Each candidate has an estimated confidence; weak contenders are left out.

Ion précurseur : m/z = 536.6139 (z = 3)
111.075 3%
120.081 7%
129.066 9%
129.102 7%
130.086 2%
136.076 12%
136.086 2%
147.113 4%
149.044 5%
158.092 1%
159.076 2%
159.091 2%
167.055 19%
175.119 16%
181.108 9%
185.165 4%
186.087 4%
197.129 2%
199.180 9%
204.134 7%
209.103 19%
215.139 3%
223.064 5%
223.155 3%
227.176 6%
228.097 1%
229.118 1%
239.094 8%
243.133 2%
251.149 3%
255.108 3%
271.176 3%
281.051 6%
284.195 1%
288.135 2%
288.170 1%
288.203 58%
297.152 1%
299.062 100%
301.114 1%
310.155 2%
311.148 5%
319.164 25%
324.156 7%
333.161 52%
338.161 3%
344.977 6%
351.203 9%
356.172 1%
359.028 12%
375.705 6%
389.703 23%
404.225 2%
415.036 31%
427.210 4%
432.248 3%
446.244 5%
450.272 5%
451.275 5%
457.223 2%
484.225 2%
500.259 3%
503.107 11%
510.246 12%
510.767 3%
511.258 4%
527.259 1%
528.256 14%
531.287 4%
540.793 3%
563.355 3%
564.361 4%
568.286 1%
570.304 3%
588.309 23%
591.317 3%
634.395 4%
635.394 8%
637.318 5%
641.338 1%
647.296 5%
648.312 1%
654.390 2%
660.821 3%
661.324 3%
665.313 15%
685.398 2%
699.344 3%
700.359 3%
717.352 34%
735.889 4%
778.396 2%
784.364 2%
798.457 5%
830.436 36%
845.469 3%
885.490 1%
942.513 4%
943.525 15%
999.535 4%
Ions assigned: 175.119: y1, 288.203: y2, 531.287: y5, 588.309: y6, 717.352: y7, 830.436: y8, 943.525: y9, 540.793: y10(2+), 591.317: y11(2+), 735.889: y14(2+), 209.103: b2, 356.172: b3, 427.210: b4, 528.256: b5, 665.313: b6, 333.161: b6(2+), 778.396: b7, 389.703: b7(2+), 446.244: b8(2+), 510.767: b9(2+), 660.821: b13(2+), 158.092: y1-NH3, 271.176: y2-NH3, 570.304: y6-H2O, 699.344: y7-H2O, 338.161: b3-H2O, 510.246: b5-H2O, 324.156: b6-H2O(2+), 181.108: a2, 500.259: a5, 637.318: a6, 199.180: LL-CO internal, 215.139: LE-CO internal, 223.155: HL-CO internal, 227.176: LL internal, 229.118: DL internal, 243.133: LE internal, 251.149: HL internal, 301.114: GGAD internal, 457.223: FATH internal, 120.081: Imm-F, 661.324: b13(2+) isotope
Matches: {"HAFATHLLEGGADLR": "confident"}
PTMs: none
Formula: C71H110N22O21
Share of listed intensity explained: 52%
Bond coverage: 12 of 14
Taxon: Paracoccus denitrificans
Likely co-fragmented peptide: AGGSYAIVFGK/2 at m/z 535.29, with 129.066: b2, 147.113: y1, 186.087: b3, 204.134: y2, 351.203: y3, 450.272: y4, 563.355: y5, 634.395: y6

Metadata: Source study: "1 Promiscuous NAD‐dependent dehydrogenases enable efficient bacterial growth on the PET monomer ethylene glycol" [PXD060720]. Source organism: Paracoccus denitrificans SD1. Conditions of this sample: material: cells. Proteins were proteolysed with trypsin. Instrument and fragmentation method: Orbitrap Exploris 480, HCD.